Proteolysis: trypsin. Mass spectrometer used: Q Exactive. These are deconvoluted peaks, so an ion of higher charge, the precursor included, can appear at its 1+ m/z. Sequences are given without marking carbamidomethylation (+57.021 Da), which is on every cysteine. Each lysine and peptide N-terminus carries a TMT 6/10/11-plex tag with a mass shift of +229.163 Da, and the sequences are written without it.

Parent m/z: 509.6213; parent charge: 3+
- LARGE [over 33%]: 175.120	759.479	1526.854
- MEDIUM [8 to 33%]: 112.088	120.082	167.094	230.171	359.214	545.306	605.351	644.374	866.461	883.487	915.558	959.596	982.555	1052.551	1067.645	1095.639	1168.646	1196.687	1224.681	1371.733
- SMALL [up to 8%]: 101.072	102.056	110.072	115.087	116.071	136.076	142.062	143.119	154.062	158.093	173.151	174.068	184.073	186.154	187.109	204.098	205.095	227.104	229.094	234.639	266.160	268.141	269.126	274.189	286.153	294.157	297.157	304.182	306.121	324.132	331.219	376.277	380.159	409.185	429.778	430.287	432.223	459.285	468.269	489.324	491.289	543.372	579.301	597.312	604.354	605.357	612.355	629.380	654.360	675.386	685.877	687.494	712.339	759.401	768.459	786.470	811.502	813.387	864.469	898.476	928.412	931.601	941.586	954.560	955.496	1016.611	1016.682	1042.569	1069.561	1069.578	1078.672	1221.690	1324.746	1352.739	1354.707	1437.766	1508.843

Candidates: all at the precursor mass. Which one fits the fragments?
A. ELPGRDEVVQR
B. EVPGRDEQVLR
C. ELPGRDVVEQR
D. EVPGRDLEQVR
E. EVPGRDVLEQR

E: EVPGRDVLEQR. b and y ions matched to peaks: 5 for A, 10 for B, 7 for C, 11 for D and 15 for E.

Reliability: 99%
Labelled peaks: {"101.07": "Imm-Q", "102.06": "Imm-E", "112.09": "Imm-R-NH3", "158.09": "y1-NH3", "175.12": "y1", "230.17": "intact tag", "286.15": "y2-NH3", "331.22": "a1", "359.21": "b1", "430.29": "a2", "432.22": "y3", "545.31": "y4", "612.36": "b4", "644.37": "y5", "759.40": "y6", "768.46": "b5", "866.46": "b6-NH3", "883.49": "b6", "898.48": "y7-NH3", "954.56": "a7", "955.50": "y8-NH3", "982.56": "b7", "1052.55": "y9-NH3", "1067.65": "a8", "1069.58": "y9", "1095.64": "b8", "1168.65": "y10", "1196.69": "a9", "1224.68": "b9", "1324.75": "a10", "1352.74": "b10", "1526.85": "precursor"}